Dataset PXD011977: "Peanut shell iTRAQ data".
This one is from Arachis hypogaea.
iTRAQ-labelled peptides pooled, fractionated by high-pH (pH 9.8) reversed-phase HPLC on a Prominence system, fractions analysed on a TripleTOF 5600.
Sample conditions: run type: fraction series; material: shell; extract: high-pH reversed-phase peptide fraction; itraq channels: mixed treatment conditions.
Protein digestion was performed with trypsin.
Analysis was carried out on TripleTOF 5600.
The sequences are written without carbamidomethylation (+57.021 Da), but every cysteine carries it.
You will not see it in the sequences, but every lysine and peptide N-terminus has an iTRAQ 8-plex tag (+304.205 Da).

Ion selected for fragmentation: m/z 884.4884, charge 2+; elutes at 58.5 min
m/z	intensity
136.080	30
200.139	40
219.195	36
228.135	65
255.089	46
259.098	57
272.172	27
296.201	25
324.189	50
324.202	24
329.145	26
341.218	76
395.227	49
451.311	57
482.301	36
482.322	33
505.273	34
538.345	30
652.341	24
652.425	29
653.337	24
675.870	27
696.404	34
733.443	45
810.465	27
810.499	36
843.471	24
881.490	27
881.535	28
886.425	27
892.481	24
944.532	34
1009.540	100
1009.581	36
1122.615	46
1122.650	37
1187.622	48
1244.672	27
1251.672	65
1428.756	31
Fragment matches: b4 at 733.443, b6 at 1009.540, b7 at 1122.650, b8 at 1251.672
Best candidate: SVLEFEIEVLSAQ
Reliability: about even, 45%
Lower-ranked matches: other (about even, 55%)